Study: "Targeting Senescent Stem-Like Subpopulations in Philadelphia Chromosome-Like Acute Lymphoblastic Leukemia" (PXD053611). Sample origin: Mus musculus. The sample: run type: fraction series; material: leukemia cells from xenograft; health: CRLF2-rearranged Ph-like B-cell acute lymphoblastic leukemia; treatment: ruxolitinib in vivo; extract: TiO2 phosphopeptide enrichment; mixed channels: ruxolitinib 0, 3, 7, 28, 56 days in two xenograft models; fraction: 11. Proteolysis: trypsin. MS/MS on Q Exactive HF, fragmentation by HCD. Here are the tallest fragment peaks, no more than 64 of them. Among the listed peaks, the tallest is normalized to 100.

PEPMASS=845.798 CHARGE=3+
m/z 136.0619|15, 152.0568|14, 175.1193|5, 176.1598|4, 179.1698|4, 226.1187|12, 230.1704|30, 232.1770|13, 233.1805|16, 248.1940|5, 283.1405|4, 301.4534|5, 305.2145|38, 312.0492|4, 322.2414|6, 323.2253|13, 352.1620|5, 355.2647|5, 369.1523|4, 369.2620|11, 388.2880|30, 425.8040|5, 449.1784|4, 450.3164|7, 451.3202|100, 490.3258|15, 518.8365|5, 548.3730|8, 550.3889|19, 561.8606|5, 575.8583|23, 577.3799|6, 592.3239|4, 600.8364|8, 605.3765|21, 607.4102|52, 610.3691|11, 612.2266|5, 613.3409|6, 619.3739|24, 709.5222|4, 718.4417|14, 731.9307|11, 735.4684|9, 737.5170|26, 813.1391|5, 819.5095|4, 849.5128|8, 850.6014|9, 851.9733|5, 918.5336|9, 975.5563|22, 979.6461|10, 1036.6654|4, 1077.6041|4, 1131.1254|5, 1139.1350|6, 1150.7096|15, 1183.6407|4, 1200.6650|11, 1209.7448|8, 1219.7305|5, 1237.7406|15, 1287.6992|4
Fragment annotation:
y(1)	451.3202
b(1)	737.5170
b(1) 2+	369.2620
b(2)	850.6014
b(2) 2+	425.8040
b(3)	979.6461
b(3) 2+	490.3258
a(1)	709.5222
tag ion	305.2145
Matches: {"(tmtpro)-K(tmtpro)IEFY(ph)K(tmtpro)DS(ph)K(tmtpro) via the M+1 peak": "85%"}
Modifications: a TMTpro tag on the N-terminus, a TMTpro tag on K1, phosphorylation on Y5, a TMTpro tag on K6, phosphorylation on S8 and a TMTpro tag on K9; Formula: C86[13C]28H186N16[15N]8O34P2; Theoretical neutral mass: 2533.3741 Da; Share of listed intensity explained: 28%; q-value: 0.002; From protein: Rho GTPase-activating protein 15 (Arhgap15, Q811M1); Species: Mus musculus; Neutral mass: 2534.372 Da (M+1 peak); Order taken from the database: F4-S8